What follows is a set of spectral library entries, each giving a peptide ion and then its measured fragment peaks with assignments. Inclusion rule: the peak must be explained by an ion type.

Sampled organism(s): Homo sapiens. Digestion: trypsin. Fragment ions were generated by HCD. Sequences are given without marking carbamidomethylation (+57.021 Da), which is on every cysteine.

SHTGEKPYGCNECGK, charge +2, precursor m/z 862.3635
129.102=188 (y(1)-H2O);225.098=797 (b(2));
326.144=388 (b(3));364.166=386 (y(3));
494.203=136 (b(5)-H2O);512.209=516 (b(5));
640.306=611 (b(6));750.314=411 (y(13)(2+));
760.812=95 (b(13)(2+));824.305=169 (y(7));
853.354=858 (precursor-H2O(2+));1084.416=1000 (y(9));
1212.519=98 (y(10));1360.549=343 (b(12));
1398.570=361 (y(12));1499.631=465 (y(13))
Posterior probability: 0.99

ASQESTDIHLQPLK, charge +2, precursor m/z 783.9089
110.071=86 (imm(H));129.102=253 (y(1)-H2O);
130.086=118 (y(1)-NH3);147.113=442 (y(1));
269.125=132 (b(3)-H2O);345.142=76 (internal SQE);
357.249=1000 (y(3));416.176=213 (b(4));
467.301=85 (y(4)-H2O);468.283=86 (y(4)-NH3);
696.363=302 (y(12)-NH3(2+));704.875=88 (y(12)(2+));
705.380=89 (y(12)(2+) isotope);735.448=330 (y(6));
739.392=84 (y(13)-H2O(2+));748.392=257 (y(13)(2+));
848.528=209 (y(7));963.562=219 (y(8));
1064.619=204 (y(9));1082.504=109 (b(10));
1083.510=125 (b(10) isotope);1151.641=523 (y(10));
1210.572=455 (b(11));1280.684=325 (y(11))
Posterior probability: 0.99

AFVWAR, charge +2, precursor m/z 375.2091
120.081=606 (imm(F));158.093=21 (y(1)-NH3);
159.092=32 (imm(W));175.119=180 (y(1));
191.118=662 (a(2));219.113=286 (b(2));
229.130=60 (y(2)-NH3);246.156=108 (y(2));
258.124=15 (internal WA);258.161=34 (internal VW-CO);
266.156=28 (y(4)(2+));286.155=53 (internal VW);
357.190=10 (internal VWA);415.209=57 (y(3)-NH3);
432.236=639 (y(3));514.279=29 (y(4)-NH3);
531.305=1000 (y(4));678.372=87 (y(5))
Posterior probability: 0.99

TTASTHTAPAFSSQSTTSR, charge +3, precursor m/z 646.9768
101.071=40 (imm(Q));110.072=148 (imm(H));
120.081=1000 (imm(F));141.102=52 (internal AP-CO);
169.097=63 (internal AP);175.071=46 (internal SS);
175.107=136 (a(2));175.119=72 (y(1));
185.091=59 (b(2)-H2O);203.102=204 (b(2));
216.097=75 (internal SQ);239.112=41 (internal TH);
256.128=44 (b(3)-H2O);262.150=59 (y(2));
363.197=70 (y(3));375.170=43 (y(7)-NH3(2+));
434.711=48 (b(9)(2+));464.244=173 (y(4));
470.228=61 (b(10)(2+));543.756=33 (b(11)(2+));
551.277=812 (y(5));584.780=59 (y(11)(2+));
599.280=45 (b(6));662.313=135 (y(6)-NH3);
679.335=302 (y(6));753.346=196 (b(8)-H2O);
766.368=480 (y(7));771.364=294 (b(8));
833.410=62 (y(16)(2+));836.371=44 (y(8)-NH3);
853.401=524 (y(8));939.447=495 (b(10));
1000.460=148 (y(9));1086.509=120 (b(11));
1168.544=132 (y(11));1340.621=53 (y(13))
Posterior probability: 0.99